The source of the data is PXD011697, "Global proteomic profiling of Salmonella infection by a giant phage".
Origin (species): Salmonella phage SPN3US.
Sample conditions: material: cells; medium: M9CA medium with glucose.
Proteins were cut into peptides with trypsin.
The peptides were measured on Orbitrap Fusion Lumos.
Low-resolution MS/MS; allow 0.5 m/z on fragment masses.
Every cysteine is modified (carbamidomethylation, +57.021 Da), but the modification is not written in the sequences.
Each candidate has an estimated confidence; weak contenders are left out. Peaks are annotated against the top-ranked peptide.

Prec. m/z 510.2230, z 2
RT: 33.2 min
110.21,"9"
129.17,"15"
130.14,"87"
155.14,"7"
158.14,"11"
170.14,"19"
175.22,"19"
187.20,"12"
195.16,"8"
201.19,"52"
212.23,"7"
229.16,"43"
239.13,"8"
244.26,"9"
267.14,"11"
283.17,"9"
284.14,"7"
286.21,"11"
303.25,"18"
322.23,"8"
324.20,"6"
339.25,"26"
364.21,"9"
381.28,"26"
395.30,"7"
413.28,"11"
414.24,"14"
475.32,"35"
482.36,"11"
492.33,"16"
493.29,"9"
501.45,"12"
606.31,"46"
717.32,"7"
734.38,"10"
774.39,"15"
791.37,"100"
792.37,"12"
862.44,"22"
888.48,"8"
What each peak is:
mz,ion
791.37,y7
130.14,a1
201.19,a2
606.31,y5
229.16,b2
475.32,y4
862.44,y8
175.22,y1
774.39,y7-NH3
414.24,b4
501.45,precursor-H2O++
792.37,y7 isotope
286.21,b3
158.14,b1
734.38,y6
717.32,y6-NH3
Leading candidate: [+26.0157]-MAGQMGNER - 85%
Mass error: -1.0 ppm; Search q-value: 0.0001